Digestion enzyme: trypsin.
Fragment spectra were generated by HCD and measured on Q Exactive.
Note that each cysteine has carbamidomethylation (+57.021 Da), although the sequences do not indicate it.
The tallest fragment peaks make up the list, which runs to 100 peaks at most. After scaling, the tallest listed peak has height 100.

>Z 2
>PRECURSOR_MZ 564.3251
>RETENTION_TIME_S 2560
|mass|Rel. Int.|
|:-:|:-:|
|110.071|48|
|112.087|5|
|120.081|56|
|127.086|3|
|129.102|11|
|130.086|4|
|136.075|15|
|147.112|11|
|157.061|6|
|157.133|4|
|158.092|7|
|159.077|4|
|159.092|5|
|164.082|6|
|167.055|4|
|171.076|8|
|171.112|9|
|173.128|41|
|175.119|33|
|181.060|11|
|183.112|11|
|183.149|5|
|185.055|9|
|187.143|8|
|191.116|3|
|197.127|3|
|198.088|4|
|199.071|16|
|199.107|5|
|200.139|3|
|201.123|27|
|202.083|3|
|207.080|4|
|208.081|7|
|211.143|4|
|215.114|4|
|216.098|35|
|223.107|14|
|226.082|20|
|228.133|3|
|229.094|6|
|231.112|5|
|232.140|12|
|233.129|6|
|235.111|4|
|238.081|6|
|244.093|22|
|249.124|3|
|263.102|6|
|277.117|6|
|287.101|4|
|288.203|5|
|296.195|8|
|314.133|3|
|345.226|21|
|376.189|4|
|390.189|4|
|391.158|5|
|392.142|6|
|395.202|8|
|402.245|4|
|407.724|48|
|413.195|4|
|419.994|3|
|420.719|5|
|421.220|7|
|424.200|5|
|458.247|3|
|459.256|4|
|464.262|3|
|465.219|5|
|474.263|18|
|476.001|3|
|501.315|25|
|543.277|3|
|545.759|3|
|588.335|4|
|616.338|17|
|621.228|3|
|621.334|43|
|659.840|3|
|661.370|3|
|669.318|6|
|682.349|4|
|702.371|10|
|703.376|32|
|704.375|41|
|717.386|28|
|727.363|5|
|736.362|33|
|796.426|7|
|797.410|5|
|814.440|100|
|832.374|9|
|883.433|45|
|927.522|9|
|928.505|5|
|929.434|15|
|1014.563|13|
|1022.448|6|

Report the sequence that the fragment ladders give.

The precursor sits at m/z 564.3251 with charge 2+, so the neutral mass is 1126.636 Da.

Starting from water plus a proton (19.018), the y series reads from the C-terminus:
y1 175.119: +156.101 = R
y2 288.203: +113.084 = L/I
y3 402.245: +114.042 = N
y4 501.315: +99.070 = V
y5 616.338: +115.023 = D
y6 717.386: +101.048 = T
y7 814.440: +97.054 = P
y8 927.522: +113.082 = L/I
y9 1014.563: +87.041 = S
From the last y ion to the intact peptide (MH+): 113.08 = L/I

Matched to ISLPTDVNLR, 1126.635 Da calc. These steps cannot tell L from I.

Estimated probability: 99%
Peak annotations:
| m/z | ion |
|---|---|
| 175.12 | y1 |
| 288.20 | y2 |
| 402.25 | y3 |
| 501.32 | y4 |
| 616.34 | y5 |
| 717.39 | y6 |
| 814.44 | y7 |
| 407.72 | y7²⁺ |
| 927.52 | y8 |
| 464.26 | y8²⁺ |
| 1014.56 | y9 |
| 201.12 | b2 |
| 158.09 | y1-NH3 |
| 796.43 | y7-H2O |
| 797.41 | y7-NH3 |
| 183.11 | b2-H2O |
| 296.20 | b3-H2O |
| 173.13 | a2 |
| 314.13 | int. PTD |
| 112.09 | immonium R-NH3 |